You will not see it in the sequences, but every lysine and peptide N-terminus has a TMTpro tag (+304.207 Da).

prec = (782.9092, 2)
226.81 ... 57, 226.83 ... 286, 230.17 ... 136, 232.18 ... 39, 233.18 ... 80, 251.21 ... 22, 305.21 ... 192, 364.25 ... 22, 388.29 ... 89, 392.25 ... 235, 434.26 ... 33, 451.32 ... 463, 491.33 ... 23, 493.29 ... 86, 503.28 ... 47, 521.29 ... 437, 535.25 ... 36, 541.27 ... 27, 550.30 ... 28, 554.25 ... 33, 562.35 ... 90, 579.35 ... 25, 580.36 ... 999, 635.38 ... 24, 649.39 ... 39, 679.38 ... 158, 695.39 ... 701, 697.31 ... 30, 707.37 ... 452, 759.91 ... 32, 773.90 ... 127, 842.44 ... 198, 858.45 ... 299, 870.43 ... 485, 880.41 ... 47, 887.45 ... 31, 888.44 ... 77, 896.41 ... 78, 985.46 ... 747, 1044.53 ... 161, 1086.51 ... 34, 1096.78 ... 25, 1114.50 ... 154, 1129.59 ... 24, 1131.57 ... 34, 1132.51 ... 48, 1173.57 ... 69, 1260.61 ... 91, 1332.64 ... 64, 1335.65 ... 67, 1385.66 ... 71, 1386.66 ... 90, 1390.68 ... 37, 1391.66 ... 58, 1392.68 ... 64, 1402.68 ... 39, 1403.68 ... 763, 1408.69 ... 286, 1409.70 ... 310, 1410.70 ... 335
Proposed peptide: SEWYN[+0.9840]EK
Conf.: confident, 99%
Elemental formula: C59[13C]14H107N11[15N]4O22
Cleavages seen: 6 of 6
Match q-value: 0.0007
From protein: Small ribosomal subunit protein uS3 (rpsC, Q6MJ20)
Neutral mass: 1563.804 Da
Order not fixed by the main ion series: none
Peak assignments: 451.32 y1; 580.36 y2; 695.39 y3; 858.45 y4; 1044.53 y5; 1173.57 y6; 392.25 b1; 521.29 b2; 707.37 b3; 870.43 b4; 985.46 b5; 1114.50 b6; 562.35 y2-H2O; 503.28 b2-H2O; 364.25 a1; 493.29 a2; 679.38 a3; 842.44 a4; 1086.51 a6; 773.90 p-H2O^2; 305.21 cleaved tag

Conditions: The proteins were cleaved with trypsin. Recorded on Orbitrap Fusion Lumos.